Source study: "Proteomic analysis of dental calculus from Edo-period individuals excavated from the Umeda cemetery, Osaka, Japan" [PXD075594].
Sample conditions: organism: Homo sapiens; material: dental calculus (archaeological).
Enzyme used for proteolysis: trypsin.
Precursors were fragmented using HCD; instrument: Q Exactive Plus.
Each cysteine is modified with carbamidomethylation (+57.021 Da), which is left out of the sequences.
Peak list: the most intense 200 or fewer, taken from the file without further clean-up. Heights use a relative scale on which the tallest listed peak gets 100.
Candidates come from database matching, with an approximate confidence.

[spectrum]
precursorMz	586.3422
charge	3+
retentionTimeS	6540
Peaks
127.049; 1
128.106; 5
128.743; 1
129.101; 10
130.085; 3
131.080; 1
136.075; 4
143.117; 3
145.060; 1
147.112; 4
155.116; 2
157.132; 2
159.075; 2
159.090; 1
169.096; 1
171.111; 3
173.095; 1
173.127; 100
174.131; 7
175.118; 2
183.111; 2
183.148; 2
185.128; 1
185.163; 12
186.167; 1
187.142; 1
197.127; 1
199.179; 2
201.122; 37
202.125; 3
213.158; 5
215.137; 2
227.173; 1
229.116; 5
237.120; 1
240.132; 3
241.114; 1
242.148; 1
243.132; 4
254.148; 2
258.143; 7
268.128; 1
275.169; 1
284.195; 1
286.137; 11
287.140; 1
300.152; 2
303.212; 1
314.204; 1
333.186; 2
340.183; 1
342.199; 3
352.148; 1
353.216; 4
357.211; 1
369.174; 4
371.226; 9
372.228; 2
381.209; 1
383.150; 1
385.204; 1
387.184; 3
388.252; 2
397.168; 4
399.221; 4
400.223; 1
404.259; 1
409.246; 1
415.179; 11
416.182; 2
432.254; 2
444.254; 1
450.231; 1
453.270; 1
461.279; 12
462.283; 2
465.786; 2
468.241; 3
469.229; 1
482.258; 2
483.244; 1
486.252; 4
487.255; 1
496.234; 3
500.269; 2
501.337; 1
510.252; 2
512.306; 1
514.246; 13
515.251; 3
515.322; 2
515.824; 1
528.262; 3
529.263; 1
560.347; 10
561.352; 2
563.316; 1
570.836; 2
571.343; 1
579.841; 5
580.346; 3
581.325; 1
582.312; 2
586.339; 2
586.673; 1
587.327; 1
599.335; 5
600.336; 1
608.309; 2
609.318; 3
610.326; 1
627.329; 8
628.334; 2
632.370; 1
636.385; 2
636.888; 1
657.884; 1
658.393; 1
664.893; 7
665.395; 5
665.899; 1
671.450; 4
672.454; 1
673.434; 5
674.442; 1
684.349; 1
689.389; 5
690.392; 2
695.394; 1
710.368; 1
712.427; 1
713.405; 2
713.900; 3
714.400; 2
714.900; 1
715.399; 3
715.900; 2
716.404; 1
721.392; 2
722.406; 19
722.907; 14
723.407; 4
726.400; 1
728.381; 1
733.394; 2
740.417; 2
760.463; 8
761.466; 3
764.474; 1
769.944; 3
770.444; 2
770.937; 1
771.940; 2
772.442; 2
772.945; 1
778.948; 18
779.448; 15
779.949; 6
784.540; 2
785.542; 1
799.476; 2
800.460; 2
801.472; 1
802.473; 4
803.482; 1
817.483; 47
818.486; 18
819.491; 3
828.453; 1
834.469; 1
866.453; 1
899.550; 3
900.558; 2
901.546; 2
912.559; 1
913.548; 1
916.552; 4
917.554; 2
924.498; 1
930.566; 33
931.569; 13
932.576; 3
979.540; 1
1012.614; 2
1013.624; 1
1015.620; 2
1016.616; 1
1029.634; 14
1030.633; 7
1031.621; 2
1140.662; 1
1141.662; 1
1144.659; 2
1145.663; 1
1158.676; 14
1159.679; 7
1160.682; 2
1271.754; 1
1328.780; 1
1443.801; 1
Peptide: TVLDGIQ[Deamidated]VIGSLVGTRK
Estimated confidence: very high, 99%
PTMs: deamidation on Q7; Calculated mass: 1756.0094 Da; Intensity explained: 77%; Backbone bonds with an ion: 15 of 16; Precursor neutral mass: 1756.005 Da
Fragment annotation: int(GS-H2O) (127.05); y1-H2O (129.10); y1-NH3 (130.09); int(GT-CO) (131.08); int(GI-CO) (143.12); int(GS) (145.06); y1 (147.11); int(GT) (159.08); int(GI) (171.11); a2 (173.13); a2 isotope (174.13); b2-H2O (183.11); int(VL-CO) (185.16); int(VL-CO) isotope (186.17); b2 (201.12); b2 isotope (202.13); int(VL) (213.16); int(IQ[Deamidated]-CO) (215.14); int(LD) (229.12); int(IGS-H2O) (240.13); int(IQ[Deamidated]) (243.13); int(IGS) (258.14); int(LDG) (286.14); int(LDG) isotope (287.14); int(GIQ[Deamidated]) (300.15); y2 (303.21); b3 (314.20); int(IQ[Deamidated]V) (342.20); int(VIGS) (357.21); int(IGSL) (371.23); int(IGSL) isotope (372.23); int(VLDG) (385.20); int(LDGI) (399.22); int(LDGI) isotope (400.22); y3 (404.26); y8²⁺ (409.25); int(DGIQ[Deamidated]) (415.18); int(DGIQ[Deamidated]) isotope (416.18); y4-NH3 (444.25); y4 (461.28); y4 isotope (462.28); y9²⁺ (465.79); b5-H2O (468.24); b5 (486.25); b5 isotope (487.26); y10²⁺ (515.32); y10²⁺ isotope (515.82); y5 (560.35); y5 isotope (561.35); y11-H2O²⁺ (570.84); a6 (571.34); y11²⁺ (579.84); y11²⁺ isotope (580.35); b6-H2O (581.33); precursor³⁺ (586.34); precursor³⁺ isotope (586.67); b6 (599.34); b6 isotope (600.34); y12²⁺ (636.39); y12²⁺ isotope (636.89); y13²⁺ (664.89); y13²⁺ isotope (665.40); y13²⁺ 2nd isotope (665.90); y6 (673.43); y6 isotope (674.44); b7-H2O (710.37); y14-H2O²⁺ (713.41); y14-NH3²⁺ (713.90); y14-NH3²⁺ isotope (714.40); y14-NH3²⁺ 2nd isotope (714.90); y14²⁺ (722.41); y14²⁺ isotope (722.91); y14²⁺ 2nd isotope (723.41); b7 (728.38); y7 (760.46); y7 isotope (761.47); y15-H2O²⁺ (769.94); y15-H2O²⁺ isotope (770.44); y15²⁺ (778.95); y15²⁺ isotope (779.45); y15²⁺ 2nd isotope (779.95); y8-H2O (799.48); y8-NH3 (800.46); y8 (817.48); y8 isotope (818.49); y8 2nd isotope (819.49); y9-H2O (912.56); y9-NH3 (913.55); y9 (930.57); y9 isotope (931.57); y9 2nd isotope (932.58); b10-H2O (979.54); y10-NH3 (1012.61); y10-NH3 isotope (1013.62); y10 (1029.63); y10 isotope (1030.63); y11-H2O (1140.66); y11-H2O isotope (1141.66); y11 (1158.68); y11 isotope (1159.68); y11 2nd isotope (1160.68); y12 (1271.75); y13 (1328.78); y14 (1443.80)